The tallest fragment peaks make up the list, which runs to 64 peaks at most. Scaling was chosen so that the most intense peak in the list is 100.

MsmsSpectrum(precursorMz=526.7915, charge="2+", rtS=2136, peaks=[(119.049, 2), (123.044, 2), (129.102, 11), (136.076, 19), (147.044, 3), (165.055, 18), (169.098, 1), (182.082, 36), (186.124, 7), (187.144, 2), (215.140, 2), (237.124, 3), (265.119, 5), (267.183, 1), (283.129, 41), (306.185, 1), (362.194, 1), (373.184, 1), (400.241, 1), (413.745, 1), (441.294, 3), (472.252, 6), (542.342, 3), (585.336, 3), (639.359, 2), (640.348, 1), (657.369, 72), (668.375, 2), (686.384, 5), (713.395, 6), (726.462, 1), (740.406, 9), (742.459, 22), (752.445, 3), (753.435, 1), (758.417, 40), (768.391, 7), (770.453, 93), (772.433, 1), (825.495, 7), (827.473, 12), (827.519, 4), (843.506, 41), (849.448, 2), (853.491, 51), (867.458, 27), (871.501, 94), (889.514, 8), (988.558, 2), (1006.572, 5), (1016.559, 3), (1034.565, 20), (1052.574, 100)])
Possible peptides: {"GKVRTDITY": "firm, 99%"}
Chemical formula: C46H77N13O15
Mass error: +2.1 ppm
Intensity explained: 79%
Bonds covered: 7 of 8
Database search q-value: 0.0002
Protein match: Small ribosomal subunit protein eS4, X isoform (RPS4X, P62701)
Residues: 74-82
Organism: Homo sapiens
Residues whose order the peaks leave open: G1-K2
What each peak is: 136.076 immonium Y; 169.098 b2-17; 182.082 y1; 186.124 b2; 187.144 internal-IT-28; 215.140 internal-IT; 265.119 y2-18; 267.183 b3-18; 283.129 y2; 373.184 internal-RTD; 441.294 b4; 472.252 internal-VRTD; 542.342 b5; 639.359 b6-18; 640.348 b6-17; 657.369 b6; 742.459 a7; 752.445 b7-18; 768.391 y6; 770.453 b7; 843.506 a8; 849.448 y7-18; 853.491 b8-18; 867.458 y7; 871.501 b8; 1052.574 parent

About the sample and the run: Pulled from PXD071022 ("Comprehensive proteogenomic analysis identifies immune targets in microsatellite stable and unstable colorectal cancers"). Species sampled: Homo sapiens. Sample conditions: material: primary tumor tissue (colon); clinical group: colorectal adenocarcinoma; extract: HLA class I peptides (W6/32 immunoprecipitation). Digestion enzyme: none used. The measurements were made on Orbitrap Ascend.